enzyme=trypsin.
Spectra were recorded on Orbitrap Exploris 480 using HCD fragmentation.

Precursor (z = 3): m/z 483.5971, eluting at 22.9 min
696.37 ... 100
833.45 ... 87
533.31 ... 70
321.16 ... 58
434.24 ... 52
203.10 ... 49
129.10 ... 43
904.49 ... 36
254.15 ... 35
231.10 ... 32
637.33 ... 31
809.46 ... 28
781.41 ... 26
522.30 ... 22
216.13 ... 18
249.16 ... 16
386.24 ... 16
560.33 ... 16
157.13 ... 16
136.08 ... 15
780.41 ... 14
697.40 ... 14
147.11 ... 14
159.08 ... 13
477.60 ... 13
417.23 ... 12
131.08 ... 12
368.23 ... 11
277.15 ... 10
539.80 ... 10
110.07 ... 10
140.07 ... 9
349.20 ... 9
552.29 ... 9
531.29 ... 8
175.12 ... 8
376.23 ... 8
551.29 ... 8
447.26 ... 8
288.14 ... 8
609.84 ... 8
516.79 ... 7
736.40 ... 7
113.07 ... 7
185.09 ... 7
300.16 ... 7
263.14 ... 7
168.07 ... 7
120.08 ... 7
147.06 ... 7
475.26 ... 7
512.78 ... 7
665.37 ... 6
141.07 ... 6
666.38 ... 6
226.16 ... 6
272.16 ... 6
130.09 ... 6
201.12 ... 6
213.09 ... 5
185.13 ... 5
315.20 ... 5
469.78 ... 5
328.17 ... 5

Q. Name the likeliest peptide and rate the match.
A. TEVSKAPVDSFIR
Posterior probability: 0.99

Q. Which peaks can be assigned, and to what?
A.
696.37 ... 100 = ?
833.45 ... 87 = y7
533.31 ... 70 = ?
321.16 ... 58 = ?
434.24 ... 52 = ?
203.10 ... 49 = a2
129.10 ... 43 = ?
904.49 ... 36 = y8
254.15 ... 35 = ?
231.10 ... 32 = b2
637.33 ... 31 = y5
809.46 ... 28 = ?
781.41 ... 26 = ?
522.30 ... 22 = y4
216.13 ... 18 = ?
249.16 ... 16 = ?
386.24 ... 16 = int. VSKA
560.33 ... 16 = ?
157.13 ... 16 = ?
136.08 ... 15 = ?
780.41 ... 14 = ?
697.40 ... 14 = ?
147.11 ... 14 = ?
159.08 ... 13 = ?
477.60 ... 13 = precursor-H2O 3+
417.23 ... 12 = y7 2+
131.08 ... 12 = ?
368.23 ... 11 = ?
277.15 ... 10 = ?
539.80 ... 10 = ?
110.07 ... 10 = ?
140.07 ... 9 = ?
349.20 ... 9 = ?
552.29 ... 9 = ?
531.29 ... 8 = ?
175.12 ... 8 = y1
376.23 ... 8 = ?
551.29 ... 8 = ?
447.26 ... 8 = ?
288.14 ... 8 = ?
609.84 ... 8 = y11 2+
516.79 ... 7 = y9 2+
736.40 ... 7 = y6
113.07 ... 7 = ?
185.09 ... 7 = ?
300.16 ... 7 = b6-NH3 2+
263.14 ... 7 = ?
168.07 ... 7 = ?
120.08 ... 7 = immonium F
147.06 ... 7 = ?
475.26 ... 7 = ?
512.78 ... 7 = ?
665.37 ... 6 = ?
141.07 ... 6 = ?
666.38 ... 6 = ?
226.16 ... 6 = ?
272.16 ... 6 = ?
130.09 ... 6 = ?
201.12 ... 6 = ?
213.09 ... 5 = b2-H2O
185.13 ... 5 = ?
315.20 ... 5 = int. VSK
469.78 ... 5 = ?
328.17 ... 5 = ?